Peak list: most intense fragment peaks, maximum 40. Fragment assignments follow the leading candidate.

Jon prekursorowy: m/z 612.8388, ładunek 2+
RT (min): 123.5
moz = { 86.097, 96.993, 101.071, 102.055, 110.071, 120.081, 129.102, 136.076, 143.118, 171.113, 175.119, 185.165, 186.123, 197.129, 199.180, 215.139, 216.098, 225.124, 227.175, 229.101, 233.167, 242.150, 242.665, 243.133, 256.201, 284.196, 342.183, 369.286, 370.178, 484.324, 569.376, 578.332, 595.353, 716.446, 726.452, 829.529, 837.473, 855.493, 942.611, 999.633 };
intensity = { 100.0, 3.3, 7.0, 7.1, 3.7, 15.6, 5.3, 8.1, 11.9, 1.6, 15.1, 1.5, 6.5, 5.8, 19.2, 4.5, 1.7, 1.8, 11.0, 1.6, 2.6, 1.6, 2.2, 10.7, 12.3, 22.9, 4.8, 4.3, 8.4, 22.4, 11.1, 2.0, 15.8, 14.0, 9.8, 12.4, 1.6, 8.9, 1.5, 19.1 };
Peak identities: 86.097 = imm(L/I), 102.055 = imm(E), 175.119 = y1, 197.129 = int PV, 199.180 = int LI-CO, 215.139 = int IE-CO, 225.124 = int IE-H2O, 227.175 = int LI, 229.101 = a2, 243.133 = int IE, 342.183 = a3, 370.178 = b3, 484.324 = y4, 595.353 = y5-H2O, 726.452 = y6, 855.493 = y7
Best match: C(pyrocam)LIELEPVLR, toss-up
Measured neutral mass: 1223.663 Da

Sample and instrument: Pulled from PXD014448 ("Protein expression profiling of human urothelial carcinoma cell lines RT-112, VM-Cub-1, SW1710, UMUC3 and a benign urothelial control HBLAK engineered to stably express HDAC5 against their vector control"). Taxonomy: Homo sapiens. Sample details: strain: SW1710; material: cultured cells; genotype: empty vector control; health: urothelial carcinoma; medium: DMEM GlutaMAX with 10% fetal calf serum. Digest: trypsin. Tandem mass spectra were obtained on Q Exactive by means of HCD fragmentation.